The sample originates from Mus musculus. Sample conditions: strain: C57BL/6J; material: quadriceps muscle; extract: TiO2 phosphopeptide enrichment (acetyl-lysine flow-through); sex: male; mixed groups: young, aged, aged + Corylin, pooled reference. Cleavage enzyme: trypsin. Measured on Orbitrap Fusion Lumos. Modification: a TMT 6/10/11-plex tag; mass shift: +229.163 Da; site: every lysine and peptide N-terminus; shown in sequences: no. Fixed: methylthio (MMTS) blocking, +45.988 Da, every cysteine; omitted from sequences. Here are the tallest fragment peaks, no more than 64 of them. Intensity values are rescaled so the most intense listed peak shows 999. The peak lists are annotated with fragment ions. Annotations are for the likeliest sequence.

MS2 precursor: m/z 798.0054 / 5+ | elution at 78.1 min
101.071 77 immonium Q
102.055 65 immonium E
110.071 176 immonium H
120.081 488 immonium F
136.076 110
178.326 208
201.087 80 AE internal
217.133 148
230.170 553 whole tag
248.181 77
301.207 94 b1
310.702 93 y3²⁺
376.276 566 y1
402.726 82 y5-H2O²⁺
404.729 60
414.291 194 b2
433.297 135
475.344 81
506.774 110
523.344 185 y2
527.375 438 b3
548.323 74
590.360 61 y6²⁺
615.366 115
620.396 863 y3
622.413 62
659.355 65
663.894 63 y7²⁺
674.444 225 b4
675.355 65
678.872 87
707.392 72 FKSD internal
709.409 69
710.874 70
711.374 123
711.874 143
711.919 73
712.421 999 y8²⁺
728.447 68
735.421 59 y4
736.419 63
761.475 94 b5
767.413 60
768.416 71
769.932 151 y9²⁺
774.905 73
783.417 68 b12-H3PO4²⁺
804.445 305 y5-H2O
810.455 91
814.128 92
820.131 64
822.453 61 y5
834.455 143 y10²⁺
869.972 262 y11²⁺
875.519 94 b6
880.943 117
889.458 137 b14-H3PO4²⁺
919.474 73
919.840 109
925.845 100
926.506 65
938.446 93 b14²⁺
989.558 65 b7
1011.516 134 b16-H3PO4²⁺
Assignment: ALLFSNNS(+79.97)QELHPDPFQAEDPFKSDPFK - very high
Mods: phosphorylation on S8; Molecular formula: C171[13C]12H273N39[15N]3O55P; Precursor error: -0.0 ppm; Share of listed intensity explained: 71%; Bonds covered: 19 of 27; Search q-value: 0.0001; Protein: Epidermal growth factor receptor substrate 15-like 1 (Eps15l1, Q60902); Location: 603-630; Organism: Mus musculus; Order not shown by the fragments: S8-D14, P15-Q17